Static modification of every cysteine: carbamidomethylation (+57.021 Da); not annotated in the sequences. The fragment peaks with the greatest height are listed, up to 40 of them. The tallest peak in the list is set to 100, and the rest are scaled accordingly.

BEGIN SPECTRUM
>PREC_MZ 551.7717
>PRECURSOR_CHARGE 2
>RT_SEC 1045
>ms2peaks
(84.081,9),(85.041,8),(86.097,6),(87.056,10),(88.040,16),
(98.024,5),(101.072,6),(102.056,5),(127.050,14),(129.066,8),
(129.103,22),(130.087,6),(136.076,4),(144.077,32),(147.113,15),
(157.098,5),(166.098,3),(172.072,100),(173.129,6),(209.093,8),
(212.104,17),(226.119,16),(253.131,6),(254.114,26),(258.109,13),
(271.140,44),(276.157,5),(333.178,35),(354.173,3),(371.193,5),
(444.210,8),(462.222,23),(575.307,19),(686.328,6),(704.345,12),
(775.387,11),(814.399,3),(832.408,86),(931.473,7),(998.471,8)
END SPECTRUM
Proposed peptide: NGVGAEIEGEK [0.99]
Mods: none
Formula: C45H75N13O19
Bond coverage: 9 of 10
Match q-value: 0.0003
From protein: Fructose-1,6-bisphosphatase (SMACR_03433, A0A8S8ZIH3)
Neutral mass: 1101.529 Da
Residues whose order the peaks leave open: N1-G2
Fragment ions:
  84.081 imm. K-NH3
  86.097 imm. L/I
  87.056 a1
  101.072 int(GA-CO)
  102.056 imm. E
  129.066 int(GA)
  129.103 y1-H2O
  130.087 y1-NH3
  144.077 a2
  147.113 y1
  157.098 int(GV)
  172.072 b2
  253.131 b3-H2O
  254.114 b3-NH3
  258.109 int(GAE)
  271.140 b3
  276.157 y2
  333.178 y3
  371.193 int(GAEI)
  444.210 y4-H2O
  462.222 y4
  575.307 y5
  704.345 y6
  775.387 y7
  814.399 y8-H2O
  832.408 y8
  931.473 y9

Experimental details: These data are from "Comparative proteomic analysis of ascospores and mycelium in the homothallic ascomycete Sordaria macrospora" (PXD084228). The biological source of the sample is Sordaria macrospora. Conditions of this sample: genotype: wild type; medium: SWG medium. Digested with trypsin. MS2 spectra: HCD, acquired on Q Exactive HF.